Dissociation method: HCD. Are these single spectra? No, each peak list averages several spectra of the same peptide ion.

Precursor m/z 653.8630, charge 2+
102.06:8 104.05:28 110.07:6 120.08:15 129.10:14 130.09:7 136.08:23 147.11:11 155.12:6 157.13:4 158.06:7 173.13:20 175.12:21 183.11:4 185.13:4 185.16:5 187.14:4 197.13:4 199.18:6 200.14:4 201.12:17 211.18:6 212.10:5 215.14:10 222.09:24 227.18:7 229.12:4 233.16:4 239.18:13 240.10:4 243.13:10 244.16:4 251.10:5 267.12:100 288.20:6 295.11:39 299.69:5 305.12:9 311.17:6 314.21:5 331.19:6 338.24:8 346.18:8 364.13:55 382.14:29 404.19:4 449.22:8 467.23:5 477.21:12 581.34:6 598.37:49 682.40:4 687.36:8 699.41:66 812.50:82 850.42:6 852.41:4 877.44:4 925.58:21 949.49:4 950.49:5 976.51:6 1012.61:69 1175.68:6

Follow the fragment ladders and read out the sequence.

A precursor at m/z 653.8630 with charge 2+ means a neutral mass of 1305.711 Da.

Start at 19.018 (water plus a proton) and follow the y series from the C-terminus:
y1 175.12: +156.10 = R
y2 288.20: +113.08 = L/I
y? 598.37: +310.17 = a stretch of undetermined residues
y? 699.41: +101.04 = T
y? 812.50: +113.09 = L/I
y? 925.58: +113.08 = L/I
y? 1012.61: +87.03 = S
y? 1175.68: +163.07 = Y
Between the last y ion and the whole peptide (MH+): 131.04 = M

For the b series, read from the N-terminus and start from a proton (1.007):
b2 295.11: +294.10 = a gap that could be F + M(+15.99), or M + Y
b3 382.14: +87.03 = S

Putting the steps together: MYSLLT<310.17>LR. This is not a full sequence. Leu and Ile weigh the same, so both are written L.

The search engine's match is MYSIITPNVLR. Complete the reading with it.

310.17: PNV, 310.164 by calculation
Peptide mass: 1305.711 Da (calculated).

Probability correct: 99%
Ions assigned: 267.12 -> a2+, 812.50 -> y7+, 1012.61 -> y9+, 699.41 -> y6+, 364.13 -> b3-H2O+, 598.37 -> y5+, 295.11 -> b2+, 382.14 -> b3+, 104.05 -> immonium M, 136.08 -> immonium Y, 925.58 -> y8+, 175.12 -> y1+, 173.13 -> int. SI-CO, 201.12 -> int. SI, 477.21 -> b4-H2O+, 215.14 -> int. IT, 227.18 -> int. II, 581.34 -> y5-NH3+, 199.18 -> int. II-CO, 311.17 -> int. PNV, 1175.68 -> y10+, 288.20 -> y2+, 251.10 -> int. YS, 299.69 -> y5++, 314.21 -> int. SII, 212.10 -> int. PN, 187.14 -> int. IT-CO, 197.13 -> int. IT-H2O, 183.11 -> int. SI-H2O